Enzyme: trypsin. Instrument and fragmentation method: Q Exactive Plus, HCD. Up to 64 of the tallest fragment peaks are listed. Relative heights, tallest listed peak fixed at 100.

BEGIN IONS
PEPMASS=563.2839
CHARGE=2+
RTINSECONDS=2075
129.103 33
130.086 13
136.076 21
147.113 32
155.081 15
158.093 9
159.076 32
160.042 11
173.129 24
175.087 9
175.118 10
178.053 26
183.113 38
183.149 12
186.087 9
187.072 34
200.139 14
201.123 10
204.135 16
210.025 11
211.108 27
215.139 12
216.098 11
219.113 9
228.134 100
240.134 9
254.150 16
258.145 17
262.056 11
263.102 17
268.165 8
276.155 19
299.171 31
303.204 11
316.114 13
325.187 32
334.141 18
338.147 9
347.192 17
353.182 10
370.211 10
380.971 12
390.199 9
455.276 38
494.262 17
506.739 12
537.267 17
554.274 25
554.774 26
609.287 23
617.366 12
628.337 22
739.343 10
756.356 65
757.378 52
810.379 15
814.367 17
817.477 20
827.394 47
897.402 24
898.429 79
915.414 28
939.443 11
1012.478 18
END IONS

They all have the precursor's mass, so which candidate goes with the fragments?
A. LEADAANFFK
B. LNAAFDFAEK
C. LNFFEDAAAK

Answer B: LNAAFDFAEK.

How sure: near certain
Ions assigned:
y1: 147.11
y2: 276.16
y3: 347.19
y4: 494.26
y5: 609.29
y6: 756.36
y7: 827.39
y8: 898.43
y9: 1012.48
y9^2: 506.74
b2: 228.13
b3: 299.17
b4: 370.21
y1-18: 129.10
y1-17: 130.09
y2-18: 258.15
b2-17: 211.11
b4-17: 353.18
a2: 200.14
precursor-18^2: 554.27
precursor-17^2: 554.77
NA-28 internal: 158.09
NA internal: 186.09
AF internal: 219.11
FD internal: 263.10
AFD internal: 334.14